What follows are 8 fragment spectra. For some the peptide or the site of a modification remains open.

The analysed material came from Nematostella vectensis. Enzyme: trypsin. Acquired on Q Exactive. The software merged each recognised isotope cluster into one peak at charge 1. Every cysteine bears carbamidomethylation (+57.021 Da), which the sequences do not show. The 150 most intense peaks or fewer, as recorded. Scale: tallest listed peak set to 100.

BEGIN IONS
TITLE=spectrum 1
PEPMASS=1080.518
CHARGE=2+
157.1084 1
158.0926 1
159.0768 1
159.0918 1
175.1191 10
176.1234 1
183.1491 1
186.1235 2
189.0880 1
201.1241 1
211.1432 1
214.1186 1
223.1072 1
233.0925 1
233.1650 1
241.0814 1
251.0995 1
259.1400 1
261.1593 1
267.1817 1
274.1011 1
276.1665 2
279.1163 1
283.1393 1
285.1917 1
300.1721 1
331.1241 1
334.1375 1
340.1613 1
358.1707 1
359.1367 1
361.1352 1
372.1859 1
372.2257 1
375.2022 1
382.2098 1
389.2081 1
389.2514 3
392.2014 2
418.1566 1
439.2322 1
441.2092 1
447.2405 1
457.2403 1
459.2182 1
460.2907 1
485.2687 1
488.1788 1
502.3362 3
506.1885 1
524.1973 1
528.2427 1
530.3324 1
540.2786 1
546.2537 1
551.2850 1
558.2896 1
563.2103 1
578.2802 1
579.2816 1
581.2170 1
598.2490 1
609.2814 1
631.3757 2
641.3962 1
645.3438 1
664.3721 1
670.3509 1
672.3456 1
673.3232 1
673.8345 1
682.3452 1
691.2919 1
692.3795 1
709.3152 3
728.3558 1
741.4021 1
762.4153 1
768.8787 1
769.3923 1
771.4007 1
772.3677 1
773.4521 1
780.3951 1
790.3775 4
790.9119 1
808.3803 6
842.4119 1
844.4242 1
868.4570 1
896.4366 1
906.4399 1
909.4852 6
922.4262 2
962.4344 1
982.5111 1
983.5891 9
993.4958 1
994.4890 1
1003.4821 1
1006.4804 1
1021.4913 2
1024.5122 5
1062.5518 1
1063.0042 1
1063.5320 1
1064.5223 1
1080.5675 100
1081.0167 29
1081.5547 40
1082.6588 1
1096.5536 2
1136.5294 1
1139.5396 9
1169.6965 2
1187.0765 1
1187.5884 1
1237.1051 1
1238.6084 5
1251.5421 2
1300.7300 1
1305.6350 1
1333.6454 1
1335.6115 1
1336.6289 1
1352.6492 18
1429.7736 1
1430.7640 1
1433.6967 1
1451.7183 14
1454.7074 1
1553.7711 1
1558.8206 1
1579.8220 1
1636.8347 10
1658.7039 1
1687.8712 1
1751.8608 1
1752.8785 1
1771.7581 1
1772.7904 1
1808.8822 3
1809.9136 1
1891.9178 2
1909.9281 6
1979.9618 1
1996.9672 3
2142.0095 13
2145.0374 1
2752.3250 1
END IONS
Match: YSTGDGKVNVDDFMEILTR
Chance of being right: 99%
Modifications: none | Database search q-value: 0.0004 | Protein match: Uncharacterized protein (NEMVEDRAFT_v1g243450, A7S7W7) | Protein positions: 627-645
Interpreted peaks: y1-H2O at 157.1084, y1-NH3 at 158.0926, TG internal at 159.0768, y1 at 175.1191, y1 isotope at 176.1234, GK internal at 186.1235, ST internal at 189.0880, VN internal at 214.1186, a2 at 223.1072, b2-H2O at 233.0925, b2 at 251.0995, y2-NH3 at 259.1400, TGD internal at 274.1011, y2 at 276.1665, FM internal at 279.1163, GKV internal at 285.1917, TGDG internal at 331.1241, b3-H2O at 334.1375, GDGK internal at 358.1707, STGD internal at 361.1352, y3-NH3 at 372.2257, y3 at 389.2514, y4 at 502.3362, b5-H2O at 506.1885, b5 at 524.1973, b6-H2O at 563.2103, b6 at 581.2170, y5 at 631.3757, b7 at 709.3152, y6 at 762.4153, b8-H2O at 790.3775, b8 at 808.3803, y16-NH3++ at 896.4366, y7 at 909.4852, b9 at 922.4262, a10 at 993.4958, b10-H2O at 1003.4821, b10 at 1021.4913, y8 at 1024.5122, b11 at 1136.5294, y9 at 1139.5396, y10 at 1238.6084, b12 at 1251.5421, y11-NH3 at 1335.6115, y11 at 1352.6492, y12-H2O at 1433.6967, y12 at 1451.7183, y13 at 1579.8220, y14 at 1636.8347, b15 at 1658.7039, y15 at 1751.8608, y15 isotope at 1752.8785, y16 at 1808.8822, y17-H2O at 1891.9178, y17 at 1909.9281, y18 at 1996.9672

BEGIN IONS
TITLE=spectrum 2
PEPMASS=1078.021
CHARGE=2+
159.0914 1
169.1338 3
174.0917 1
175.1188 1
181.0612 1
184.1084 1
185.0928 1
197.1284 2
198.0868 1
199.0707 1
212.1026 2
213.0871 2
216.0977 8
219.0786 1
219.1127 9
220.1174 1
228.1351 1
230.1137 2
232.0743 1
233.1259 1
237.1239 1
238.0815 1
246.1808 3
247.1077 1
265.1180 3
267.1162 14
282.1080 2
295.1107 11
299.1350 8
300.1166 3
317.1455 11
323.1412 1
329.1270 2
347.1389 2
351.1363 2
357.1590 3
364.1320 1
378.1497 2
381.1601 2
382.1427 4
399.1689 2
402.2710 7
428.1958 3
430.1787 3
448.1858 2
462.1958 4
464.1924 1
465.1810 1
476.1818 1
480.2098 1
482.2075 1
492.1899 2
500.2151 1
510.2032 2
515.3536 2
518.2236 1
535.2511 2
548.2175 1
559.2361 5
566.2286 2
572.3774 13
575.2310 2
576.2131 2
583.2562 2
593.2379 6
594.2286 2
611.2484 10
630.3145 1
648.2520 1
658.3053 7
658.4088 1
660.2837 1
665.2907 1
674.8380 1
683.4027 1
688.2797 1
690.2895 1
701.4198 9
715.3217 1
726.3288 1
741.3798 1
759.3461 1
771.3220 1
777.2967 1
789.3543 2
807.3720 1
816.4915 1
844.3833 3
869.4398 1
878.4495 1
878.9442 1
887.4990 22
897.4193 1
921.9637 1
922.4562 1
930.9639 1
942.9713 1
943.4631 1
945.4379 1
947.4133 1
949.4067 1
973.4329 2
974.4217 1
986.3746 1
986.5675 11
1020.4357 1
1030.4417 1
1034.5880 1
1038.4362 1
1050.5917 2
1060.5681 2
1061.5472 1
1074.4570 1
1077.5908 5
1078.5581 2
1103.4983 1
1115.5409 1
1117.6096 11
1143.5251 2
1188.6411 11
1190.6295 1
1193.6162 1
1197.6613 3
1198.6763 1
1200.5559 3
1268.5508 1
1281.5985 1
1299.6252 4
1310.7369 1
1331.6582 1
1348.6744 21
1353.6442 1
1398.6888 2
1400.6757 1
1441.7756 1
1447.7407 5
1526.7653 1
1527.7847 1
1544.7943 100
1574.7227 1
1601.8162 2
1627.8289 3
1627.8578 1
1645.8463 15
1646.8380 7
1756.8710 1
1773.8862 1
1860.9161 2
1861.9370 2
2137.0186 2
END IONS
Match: YMSQTPVCAMVWEGLGVVK
Chance of being right: 99%
Modifications: only the fixed ones | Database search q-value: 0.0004 | Protein match: Nucleoside diphosphate kinase (NEMVEDRAFT_v1g169568, A7SE68) | Protein positions: 67-85
Interpreted peaks: immonium W at 159.0914, PV-CO internal at 169.1338, PV internal at 197.1284, SQ-H2O internal at 198.0868, QT-H2O internal at 212.1026, SQ internal at 216.0977, MS internal at 219.0786, GLG internal at 228.1351, QT internal at 230.1137, CA internal at 232.0743, y2 at 246.1808, a2 at 267.1162, b2 at 295.1107, SQT-H2O internal at 299.1350, SQT internal at 317.1455, MSQ-H2O internal at 329.1270, MSQ internal at 347.1389, PVC internal at 357.1590, b3-H2O at 364.1320, b3 at 382.1427, y4 at 402.2710, PVCA internal at 428.1958, MSQT internal at 448.1858, a4 at 482.2075, b4-H2O at 492.1899, b4 at 510.2032, y5 at 515.3536, PVCAM internal at 559.2361, y6 at 572.3774, a5 at 583.2562, b5-H2O at 593.2379, b5-NH3 at 594.2286, b5 at 611.2484, PVCAMV internal at 658.3053, y12++ at 674.8380, y7-H2O at 683.4027, b6-H2O at 690.2895, y7 at 701.4198, b7-H2O at 789.3543, b7 at 807.3720, y16-H2O++ at 878.4495, y16-H2O++ isotope at 878.9442, y8 at 887.4990, y17-H2O++ at 921.9637, y17++ at 930.9639, y9 at 986.5675, b9-H2O at 1020.4357, b9 at 1038.4362, y10 at 1117.6096, y11 at 1188.6411, b11 at 1268.5508, y12-NH3 at 1331.6582, y12 at 1348.6744, y13 at 1447.7407, y14 at 1544.7943, y15-H2O at 1627.8289, y15 at 1645.8463, y15 isotope at 1646.8380, y16-NH3 at 1756.8710, y16 at 1773.8862

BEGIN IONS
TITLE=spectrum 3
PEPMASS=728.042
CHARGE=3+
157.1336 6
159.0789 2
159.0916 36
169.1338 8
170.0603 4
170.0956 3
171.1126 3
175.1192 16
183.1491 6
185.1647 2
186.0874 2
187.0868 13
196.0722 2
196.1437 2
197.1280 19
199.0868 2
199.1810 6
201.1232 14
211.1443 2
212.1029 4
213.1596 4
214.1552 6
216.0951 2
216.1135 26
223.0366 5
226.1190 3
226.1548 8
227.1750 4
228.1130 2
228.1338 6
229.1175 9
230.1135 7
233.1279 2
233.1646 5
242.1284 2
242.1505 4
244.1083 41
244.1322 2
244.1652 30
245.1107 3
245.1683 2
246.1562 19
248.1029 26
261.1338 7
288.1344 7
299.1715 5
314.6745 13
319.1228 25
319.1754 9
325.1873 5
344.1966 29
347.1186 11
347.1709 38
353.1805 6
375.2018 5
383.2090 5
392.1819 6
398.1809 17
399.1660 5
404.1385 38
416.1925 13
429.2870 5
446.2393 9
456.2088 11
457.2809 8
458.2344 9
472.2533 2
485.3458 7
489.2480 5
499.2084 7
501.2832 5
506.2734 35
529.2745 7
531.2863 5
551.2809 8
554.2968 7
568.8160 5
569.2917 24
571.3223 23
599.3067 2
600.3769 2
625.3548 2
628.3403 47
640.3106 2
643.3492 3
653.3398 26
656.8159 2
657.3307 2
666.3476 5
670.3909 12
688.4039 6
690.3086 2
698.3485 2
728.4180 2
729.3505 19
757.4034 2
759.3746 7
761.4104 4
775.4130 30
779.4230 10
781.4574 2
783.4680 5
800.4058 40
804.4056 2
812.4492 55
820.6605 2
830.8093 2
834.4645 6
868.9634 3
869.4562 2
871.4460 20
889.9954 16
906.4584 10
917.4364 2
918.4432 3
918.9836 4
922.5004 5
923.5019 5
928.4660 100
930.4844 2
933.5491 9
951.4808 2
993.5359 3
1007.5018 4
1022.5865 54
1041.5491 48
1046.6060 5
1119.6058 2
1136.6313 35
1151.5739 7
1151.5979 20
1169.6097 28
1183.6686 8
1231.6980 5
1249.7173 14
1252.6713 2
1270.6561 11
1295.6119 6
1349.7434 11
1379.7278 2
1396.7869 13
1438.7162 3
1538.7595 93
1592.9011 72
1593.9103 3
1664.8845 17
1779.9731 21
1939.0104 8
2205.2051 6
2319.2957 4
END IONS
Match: GWCWPVFINPLPDDKLPK
Chance of being right: 99%
Modifications: only the fixed ones | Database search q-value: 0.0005 | Protein match: Tripeptidyl-peptidase 2 (NEMVEDRAFT_v1g176183, A7T1C0) | Protein positions: 948-965
Interpreted peaks: immonium W at 159.0916, a2 at 216.1135, y2-H2O at 226.1548, b2 at 244.1083, y2 at 244.1652, b2 isotope at 245.1107, y2 isotope at 245.1683, INP internal at 325.1873, PVF internal at 344.1966, FIN internal at 375.2018, WPV internal at 383.2090, b3 at 404.1385, PDDK internal at 456.2088, PVFI internal at 457.2809, FINP internal at 472.2533, y4 at 485.3458, y10++ at 568.8160, PDDKL internal at 569.2917, PVFIN internal at 571.3223, y5 at 600.3769, y11++ at 625.3548, PLPDDK internal at 666.3476, y7 at 812.4492, y15++ at 889.9954, y9 at 1022.5865, y10-NH3 at 1119.6058, y10 at 1136.6313, y11-H2O at 1231.6980, y11 at 1249.7173, y12 at 1396.7869, y14 at 1592.9011, y14 isotope at 1593.9103, y16 at 1939.0104

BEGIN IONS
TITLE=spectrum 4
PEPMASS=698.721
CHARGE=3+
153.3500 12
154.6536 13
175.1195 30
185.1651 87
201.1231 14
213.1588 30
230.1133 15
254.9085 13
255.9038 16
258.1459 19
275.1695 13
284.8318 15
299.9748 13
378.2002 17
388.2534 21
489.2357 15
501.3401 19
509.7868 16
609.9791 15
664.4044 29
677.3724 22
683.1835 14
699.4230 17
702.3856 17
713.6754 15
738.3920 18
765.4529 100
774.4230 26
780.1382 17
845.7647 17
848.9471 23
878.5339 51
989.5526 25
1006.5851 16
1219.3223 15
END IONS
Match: VLLDNDGFLTQLTYLLQK
Chance of being right: 90%
Modifications: none | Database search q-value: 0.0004 | Protein match: Signal recognition particle 14 kDa protein (NEMVEDRAFT_v1g245003, A7SFX5) | Protein positions: 2-19
Interpreted peaks: a2 at 185.1651, b2 at 213.1588, TQ internal at 230.1133, y2-NH3 at 258.1459, y2 at 275.1695, LTY internal at 378.2002, y3 at 388.2534, y4 at 501.3401, y5 at 664.4044, y6 at 765.4529, y7 at 878.5339, y8-NH3 at 989.5526, y8 at 1006.5851

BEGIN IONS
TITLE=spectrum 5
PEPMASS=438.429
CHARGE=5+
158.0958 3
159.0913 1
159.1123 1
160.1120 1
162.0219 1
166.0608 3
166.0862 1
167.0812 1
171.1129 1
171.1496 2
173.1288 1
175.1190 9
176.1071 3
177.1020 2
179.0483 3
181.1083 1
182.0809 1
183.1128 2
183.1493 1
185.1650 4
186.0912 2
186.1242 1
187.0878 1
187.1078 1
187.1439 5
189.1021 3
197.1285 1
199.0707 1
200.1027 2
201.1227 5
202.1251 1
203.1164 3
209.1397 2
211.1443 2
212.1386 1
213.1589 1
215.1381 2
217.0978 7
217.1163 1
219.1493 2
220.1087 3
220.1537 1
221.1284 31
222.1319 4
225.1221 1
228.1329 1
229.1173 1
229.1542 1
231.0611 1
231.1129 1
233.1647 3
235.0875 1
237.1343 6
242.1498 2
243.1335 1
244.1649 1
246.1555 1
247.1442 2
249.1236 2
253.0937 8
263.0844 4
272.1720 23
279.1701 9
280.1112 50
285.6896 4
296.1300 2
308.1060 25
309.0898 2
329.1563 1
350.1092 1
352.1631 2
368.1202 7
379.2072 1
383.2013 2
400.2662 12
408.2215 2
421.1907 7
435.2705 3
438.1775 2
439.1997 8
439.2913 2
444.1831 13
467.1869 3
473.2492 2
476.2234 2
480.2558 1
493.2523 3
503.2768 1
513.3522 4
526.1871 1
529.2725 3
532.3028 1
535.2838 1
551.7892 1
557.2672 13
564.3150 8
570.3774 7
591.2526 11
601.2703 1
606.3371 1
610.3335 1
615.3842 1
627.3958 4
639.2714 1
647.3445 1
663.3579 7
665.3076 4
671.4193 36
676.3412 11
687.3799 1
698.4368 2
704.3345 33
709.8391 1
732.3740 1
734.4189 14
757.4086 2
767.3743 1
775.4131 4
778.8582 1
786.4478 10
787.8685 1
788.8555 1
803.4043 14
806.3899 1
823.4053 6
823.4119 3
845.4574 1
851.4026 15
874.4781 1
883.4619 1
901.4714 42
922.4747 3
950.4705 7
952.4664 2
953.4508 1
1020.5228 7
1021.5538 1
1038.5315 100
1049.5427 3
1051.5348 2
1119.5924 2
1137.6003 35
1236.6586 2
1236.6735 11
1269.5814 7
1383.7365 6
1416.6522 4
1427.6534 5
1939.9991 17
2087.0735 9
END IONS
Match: TFGRDDLFVVHDDTGLKPR
Chance of being right: 99%
Modifications: none | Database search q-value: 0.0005
Interpreted peaks: GL internal at 171.1129, y1 at 175.1190, DL-CO internal at 201.1227, DL-CO internal isotope at 202.1251, VH-CO internal at 209.1397, FV-CO internal at 219.1493, FV-CO internal isotope at 220.1537, a2 at 221.1284, a2 isotope at 222.1319, DL internal at 229.1173, DD internal at 231.0611, b2-H2O at 231.1129, VH internal at 237.1343, FV internal at 247.1442, b2 at 249.1236, HD internal at 253.0937, y2 at 272.1720, y5++ at 285.6896, GRD internal at 329.1563, VHD internal at 352.1631, HDD internal at 368.1202, y3 at 400.2662, GRDD internal at 444.1831, VHDD internal at 467.1869, FGRD internal at 476.2234, y4 at 513.3522, y5 at 570.3774, y17+++ at 647.3445, y6 at 671.4193, y7 at 786.4478, y8-H2O at 883.4619, y8 at 901.4714, b17-NH3++ at 950.4705, y9-H2O at 1020.5228, y9 at 1038.5315, y10-H2O at 1119.5924, y10 at 1137.6003, y11 at 1236.6735, y12 at 1383.7365, y17 at 1939.9991, y18 at 2087.0735

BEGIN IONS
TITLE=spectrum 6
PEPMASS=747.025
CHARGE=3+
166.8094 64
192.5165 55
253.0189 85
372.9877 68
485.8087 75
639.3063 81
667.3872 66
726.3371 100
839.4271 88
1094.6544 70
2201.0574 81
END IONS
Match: WTPMDVEDALELLSSGFSNK
Chance of being right: 60%
Interpreted peaks: y6 at 639.3063, y7 at 726.3371, y8 at 839.4271

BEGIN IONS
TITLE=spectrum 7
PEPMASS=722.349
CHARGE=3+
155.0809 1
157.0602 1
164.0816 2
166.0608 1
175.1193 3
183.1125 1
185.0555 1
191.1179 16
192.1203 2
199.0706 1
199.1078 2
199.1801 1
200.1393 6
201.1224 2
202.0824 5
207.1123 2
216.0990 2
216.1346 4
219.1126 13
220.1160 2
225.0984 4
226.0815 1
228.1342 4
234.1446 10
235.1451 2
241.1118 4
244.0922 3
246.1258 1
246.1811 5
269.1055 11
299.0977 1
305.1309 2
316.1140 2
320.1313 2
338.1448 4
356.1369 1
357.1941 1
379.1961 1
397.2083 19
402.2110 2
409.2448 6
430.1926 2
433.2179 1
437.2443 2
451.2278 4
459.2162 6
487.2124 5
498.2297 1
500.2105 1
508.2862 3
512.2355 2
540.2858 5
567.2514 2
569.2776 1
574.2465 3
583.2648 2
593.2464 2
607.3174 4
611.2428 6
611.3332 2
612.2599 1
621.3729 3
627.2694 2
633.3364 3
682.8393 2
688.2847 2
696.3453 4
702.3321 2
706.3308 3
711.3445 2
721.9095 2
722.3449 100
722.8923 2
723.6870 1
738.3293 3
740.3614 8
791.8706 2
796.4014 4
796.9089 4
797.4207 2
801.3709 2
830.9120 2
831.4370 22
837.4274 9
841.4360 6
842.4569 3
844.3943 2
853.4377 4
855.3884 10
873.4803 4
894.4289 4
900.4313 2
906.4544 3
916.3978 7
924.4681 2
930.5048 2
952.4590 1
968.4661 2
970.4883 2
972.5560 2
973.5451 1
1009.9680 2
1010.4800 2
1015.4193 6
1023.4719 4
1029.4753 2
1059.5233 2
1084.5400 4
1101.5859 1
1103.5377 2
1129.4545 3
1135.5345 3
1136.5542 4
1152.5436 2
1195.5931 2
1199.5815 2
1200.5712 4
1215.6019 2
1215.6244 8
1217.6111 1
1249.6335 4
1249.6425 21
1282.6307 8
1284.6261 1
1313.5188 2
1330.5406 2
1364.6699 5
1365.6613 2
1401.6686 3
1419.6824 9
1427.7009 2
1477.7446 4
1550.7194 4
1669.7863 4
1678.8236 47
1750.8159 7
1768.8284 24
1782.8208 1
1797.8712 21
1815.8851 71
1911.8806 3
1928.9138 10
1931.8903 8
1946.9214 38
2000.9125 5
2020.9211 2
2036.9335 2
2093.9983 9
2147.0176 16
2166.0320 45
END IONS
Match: AFMHSNIDLLERPEDYSK
Chance of being right: 99%
Modifications: none | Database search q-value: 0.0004 | Protein match: Uncharacterized protein (NEMVEDRAFT_v1g248025, A7SXZ3) | Protein positions: 293-310
Interpreted peaks: a2 at 191.1179, a2 isotope at 192.1203, y3++ at 199.1078, NI-CO internal at 200.1393, SN internal at 202.0824, y2-H2O at 216.1346, b2 at 219.1126, b2 isotope at 220.1160, HS internal at 225.0984, NI internal at 228.1342, y2 at 234.1446, y2 isotope at 235.1451, MH-CO internal at 241.1118, MH internal at 269.1055, MHS internal at 356.1369, y3-H2O at 379.1961, y3 at 397.2083, SNID internal at 430.1926, a4 at 459.2162, b4 at 487.2124, RPED internal at 498.2297, y4 at 512.2355, b5 at 574.2465, y11++ at 682.8393, b6 at 688.2847, parent+++ at 722.3449, y6 at 738.3293, y13++ at 796.4014, y13++ isotope at 796.9089, b7 at 801.3709, y14-H2O++ at 830.9120, y7 at 894.4289, b8 at 916.3978, b17++ at 1009.9680, y8 at 1023.4719, b9 at 1029.4753, y9 at 1136.5542, y10 at 1249.6425, y11 at 1364.6699, b12 at 1427.7009, y12 at 1477.7446, y14 at 1678.8236, b15-H2O at 1750.8159, b15 at 1768.8284, y15-H2O at 1797.8712, y15 at 1815.8851, y16-H2O at 1928.9138, b16 at 1931.8903, y16 at 1946.9214, b17-H2O at 2000.9125, y17 at 2093.9983

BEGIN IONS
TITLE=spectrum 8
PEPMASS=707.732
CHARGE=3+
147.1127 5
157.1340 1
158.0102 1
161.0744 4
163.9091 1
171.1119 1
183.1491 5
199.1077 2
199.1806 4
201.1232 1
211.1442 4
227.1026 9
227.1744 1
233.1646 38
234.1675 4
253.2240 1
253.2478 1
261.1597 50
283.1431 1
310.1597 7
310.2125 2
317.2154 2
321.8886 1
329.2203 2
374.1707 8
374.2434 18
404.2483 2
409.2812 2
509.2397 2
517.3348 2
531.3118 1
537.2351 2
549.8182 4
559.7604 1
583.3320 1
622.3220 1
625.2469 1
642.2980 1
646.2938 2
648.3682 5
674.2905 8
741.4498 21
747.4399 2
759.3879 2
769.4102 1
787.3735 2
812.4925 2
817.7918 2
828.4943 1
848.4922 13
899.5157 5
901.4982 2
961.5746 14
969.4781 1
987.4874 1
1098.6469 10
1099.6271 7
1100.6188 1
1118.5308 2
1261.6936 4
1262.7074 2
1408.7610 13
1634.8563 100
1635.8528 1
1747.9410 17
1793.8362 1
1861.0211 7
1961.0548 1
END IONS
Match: LFLLPEFYHITVMLSGIK
Chance of being right: 99%
Modifications: none | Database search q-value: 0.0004 | Protein match: Staphylococcal nuclease domain-containing protein 1 (NEMVEDRAFT_v1g183195, A7RXU0) | Protein positions: 200-217
Interpreted peaks: y1 at 147.1127, GI internal at 171.1119, LP-CO internal at 183.1491, PE-CO internal at 199.1077, LL-CO internal at 199.1806, TV internal at 201.1232, LP internal at 211.1442, PE internal at 227.1026, LL internal at 227.1744, a2 at 233.1646, a2 isotope at 234.1675, b2 at 261.1597, y3 at 317.2154, PEF internal at 374.1707, b3 at 374.2434, y4 at 404.2483, y5 at 517.3348, PEFY internal at 537.2351, y10++ at 549.8182, y6 at 648.3682, PEFYH internal at 674.2905, y7 at 747.4399, y13++ at 769.4102, PEFYHI internal at 787.3735, y8 at 848.4922, y9 at 961.5746, y11 at 1261.6936, y11 isotope at 1262.7074, y12 at 1408.7610, y14 at 1634.8563, y14 isotope at 1635.8528, y15 at 1747.9410, y16 at 1861.0211